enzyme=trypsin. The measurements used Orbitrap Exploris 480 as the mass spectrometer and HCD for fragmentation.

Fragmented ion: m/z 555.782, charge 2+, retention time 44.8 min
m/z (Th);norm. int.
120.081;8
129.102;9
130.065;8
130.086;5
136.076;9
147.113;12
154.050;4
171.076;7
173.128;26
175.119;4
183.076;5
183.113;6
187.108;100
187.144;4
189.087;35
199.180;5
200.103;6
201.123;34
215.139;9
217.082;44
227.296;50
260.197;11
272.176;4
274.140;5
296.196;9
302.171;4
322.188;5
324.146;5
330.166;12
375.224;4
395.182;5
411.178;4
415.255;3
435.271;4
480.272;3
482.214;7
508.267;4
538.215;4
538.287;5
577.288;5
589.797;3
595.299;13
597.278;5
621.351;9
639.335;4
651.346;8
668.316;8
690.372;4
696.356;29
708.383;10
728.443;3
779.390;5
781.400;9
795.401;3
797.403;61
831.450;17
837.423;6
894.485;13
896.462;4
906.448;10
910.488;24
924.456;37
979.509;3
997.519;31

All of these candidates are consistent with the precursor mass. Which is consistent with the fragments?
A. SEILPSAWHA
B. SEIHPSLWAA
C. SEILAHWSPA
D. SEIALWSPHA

C

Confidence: 0.99
Assignments: y2 +PA at 187.108; y3 +S at 274.140; y5 +HW at 597.278; y6 +A at 668.316; y7 +L at 781.400; y8 +I at 894.485; b2 +SE at 217.082; b3 +I at 330.166; b6 +LAH at 651.346; b7 +W at 837.423; b8 +S at 924.456; b8-H2O at 906.448; a2 at 189.087; a3 at 302.171; a8 at 896.462; internal-LAH at 322.188; internal-AHW at 395.182; internal-HWS at 411.178; internal-ILAH at 435.271; internal-AHWS at 482.214; internal-LAHW at 508.267